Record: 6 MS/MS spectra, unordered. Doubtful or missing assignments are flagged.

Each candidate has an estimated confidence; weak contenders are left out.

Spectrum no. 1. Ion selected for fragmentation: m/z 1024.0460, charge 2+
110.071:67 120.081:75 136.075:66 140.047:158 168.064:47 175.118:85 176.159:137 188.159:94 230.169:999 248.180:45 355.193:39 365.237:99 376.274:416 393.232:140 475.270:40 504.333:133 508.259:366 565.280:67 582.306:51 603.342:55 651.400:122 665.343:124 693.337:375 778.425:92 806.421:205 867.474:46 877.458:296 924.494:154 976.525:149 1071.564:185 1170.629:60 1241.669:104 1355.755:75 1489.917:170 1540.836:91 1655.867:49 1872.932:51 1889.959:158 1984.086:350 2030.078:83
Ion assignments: 376.274 [y1], 504.333 [y2], 651.400 [y3], 867.474 [y5], 924.494 [y6], 1071.564 [y7], 1170.629 [y8], 1241.669 [y9], 393.232 [b1], 508.259 [b2], 565.280 [b3], 693.337 [b4], 806.421 [b5], 877.458 [b6], 976.525 [b7], 365.237 [a1], 665.343 [a4], 778.425 [a5], 120.081 [imm(F)], 136.075 [imm(Y)], 230.169 [intact tag]
Ranking:
#1 (+229.16)-YDGQIAVFGSEFQK(+229.16) | 99%
Modified residues: a TMT 6/10/11-plex tag on the N-terminus and a TMT 6/10/11-plex tag on K14
Observed mass: 2046.077 Da
Order taken from the database: S10-E11

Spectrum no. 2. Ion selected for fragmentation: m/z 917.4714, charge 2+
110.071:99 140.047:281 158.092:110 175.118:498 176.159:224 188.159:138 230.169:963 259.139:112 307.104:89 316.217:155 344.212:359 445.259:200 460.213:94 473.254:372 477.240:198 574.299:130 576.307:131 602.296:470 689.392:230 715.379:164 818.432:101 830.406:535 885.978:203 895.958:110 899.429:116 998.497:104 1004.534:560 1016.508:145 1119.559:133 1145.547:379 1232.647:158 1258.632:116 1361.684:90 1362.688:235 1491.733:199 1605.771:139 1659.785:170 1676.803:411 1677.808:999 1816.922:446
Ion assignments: 175.118 [y1], 477.240 [y5], 576.307 [y6], 689.392 [y7], 818.432 [y8], 1004.534 [y10], 1119.559 [y11], 1232.647 [y12], 1361.684 [y13], 344.212 [b1], 473.254 [b2], 602.296 [b3], 715.379 [b4], 830.406 [b5], 1016.508 [b7], 1145.547 [b8], 1258.632 [b9], 158.092 [y1-NH3], 259.139 [y2-NH3], 460.213 [y5-NH3], 899.429 [b6-H2O], 998.497 [b7-H2O], 316.217 [a1], 445.259 [a2], 574.299 [a3], 230.169 [intact tag]
Ranking:
#1 (+229.16)-NEEIDSVEIVGGSTR | 99%
Modified residues: a TMT 6/10/11-plex tag on the N-terminus
Observed mass: 1832.928 Da
Order taken from the database: S6-V7, G11-T14

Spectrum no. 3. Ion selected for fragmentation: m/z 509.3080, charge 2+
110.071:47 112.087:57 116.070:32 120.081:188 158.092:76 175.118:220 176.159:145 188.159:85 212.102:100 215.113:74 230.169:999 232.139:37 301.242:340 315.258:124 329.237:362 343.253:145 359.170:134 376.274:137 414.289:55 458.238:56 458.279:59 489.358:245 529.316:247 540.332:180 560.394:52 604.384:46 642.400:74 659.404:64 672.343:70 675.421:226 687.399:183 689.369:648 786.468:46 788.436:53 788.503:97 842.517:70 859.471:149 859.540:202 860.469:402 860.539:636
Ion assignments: 175.118 [y1], 232.139 [y2], 689.369 [y6], 329.237 [b1], 540.332 [b3], 687.399 [b4], 786.468 [b5], 158.092 [y1-NH3], 215.113 [y2-NH3], 672.343 [y6-NH3], 301.242 [a1], 659.404 [a4], 359.170 [internal-PNF], 458.238 [internal-PNFV], 112.087 [imm(R-NH3)], 120.081 [imm(F)], 230.169 [intact tag]
Ranking:
#1 (+229.16)-VPNFVGR | 85%
Modified residues: a TMT 6/10/11-plex tag on the N-terminus
Observed mass: 1016.601 Da
Order taken from the database: P2-N3

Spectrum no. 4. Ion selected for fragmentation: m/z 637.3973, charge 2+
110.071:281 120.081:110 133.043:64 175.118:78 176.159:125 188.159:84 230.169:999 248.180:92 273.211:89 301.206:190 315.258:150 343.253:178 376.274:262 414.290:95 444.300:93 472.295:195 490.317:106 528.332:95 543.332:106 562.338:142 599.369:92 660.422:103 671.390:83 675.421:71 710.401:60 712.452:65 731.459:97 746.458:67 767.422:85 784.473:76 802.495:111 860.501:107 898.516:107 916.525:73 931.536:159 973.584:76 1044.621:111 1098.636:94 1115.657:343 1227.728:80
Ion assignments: 376.274 [y1], 562.338 [y3], 675.421 [y4], 746.458 [y5], 860.501 [y6], 973.584 [y7], 301.206 [b1], 414.290 [b2], 528.332 [b3], 599.369 [b4], 712.452 [b5], 898.516 [b7], 273.211 [a1], 230.169 [intact tag]
Ranking:
#1 (+229.16)-AINALGEK(+229.16) | 90%
Modified residues: a TMT 6/10/11-plex tag on the N-terminus and a TMT 6/10/11-plex tag on K8
Observed mass: 1272.780 Da
Order taken from the database: G6-E7
Another precursor seems to contribute: (+229.16)-IEAAGLNK(+229.16) (2+), giving 472.295 [b2], 490.317 [y2], 543.332 [b3], 660.422 [y4], 671.390 [b5], 731.459 [y5], 784.473 [b6], 802.495 [y6], 931.536 [y7]

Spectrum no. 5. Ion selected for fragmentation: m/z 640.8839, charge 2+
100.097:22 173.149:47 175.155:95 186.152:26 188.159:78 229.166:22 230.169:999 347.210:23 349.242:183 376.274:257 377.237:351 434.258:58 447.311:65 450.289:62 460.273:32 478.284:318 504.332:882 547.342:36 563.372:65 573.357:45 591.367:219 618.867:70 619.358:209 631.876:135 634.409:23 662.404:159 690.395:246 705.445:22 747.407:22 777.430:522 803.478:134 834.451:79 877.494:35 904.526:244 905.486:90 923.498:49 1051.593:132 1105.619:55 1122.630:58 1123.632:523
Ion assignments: nothing assigned
Ranking: unassigned
Observed mass: 1279.753 Da

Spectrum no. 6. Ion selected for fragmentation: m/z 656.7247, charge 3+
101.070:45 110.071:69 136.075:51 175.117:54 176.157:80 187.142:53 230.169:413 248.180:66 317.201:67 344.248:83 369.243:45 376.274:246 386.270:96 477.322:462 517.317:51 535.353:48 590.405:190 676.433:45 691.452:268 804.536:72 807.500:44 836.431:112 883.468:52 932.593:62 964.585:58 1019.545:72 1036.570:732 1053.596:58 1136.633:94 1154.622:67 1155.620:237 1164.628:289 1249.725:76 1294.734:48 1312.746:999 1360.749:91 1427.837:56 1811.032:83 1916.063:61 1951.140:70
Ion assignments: 376.274 [y1], 477.322 [y2], 590.405 [y3], 691.452 [y4], 804.536 [y5], 932.593 [y6], 386.270 [b1], 807.500 [b5], 1036.570 [b7], 1164.628 [b8], 676.433 [b4-NH3], 1019.545 [b7-NH3], 1360.749 [b10-H2O], 1136.633 [a8], 101.070 [imm(Q)], 230.169 [intact tag]
Ranking:
#1 (+229.16)-RPPLNNDQLTLTK(+229.16) | 99%
Modified residues: a TMT 6/10/11-plex tag on the N-terminus and a TMT 6/10/11-plex tag on K13
Observed mass: 1967.152 Da
Order taken from the database: P2-N5, N6-D7

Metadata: The sample was prepared from Nematostella vectensis. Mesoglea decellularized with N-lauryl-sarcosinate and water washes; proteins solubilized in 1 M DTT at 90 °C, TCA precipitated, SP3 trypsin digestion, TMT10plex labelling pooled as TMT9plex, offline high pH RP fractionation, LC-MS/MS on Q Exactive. enzyme=trypsin. Instrument for these spectra: Q Exactive.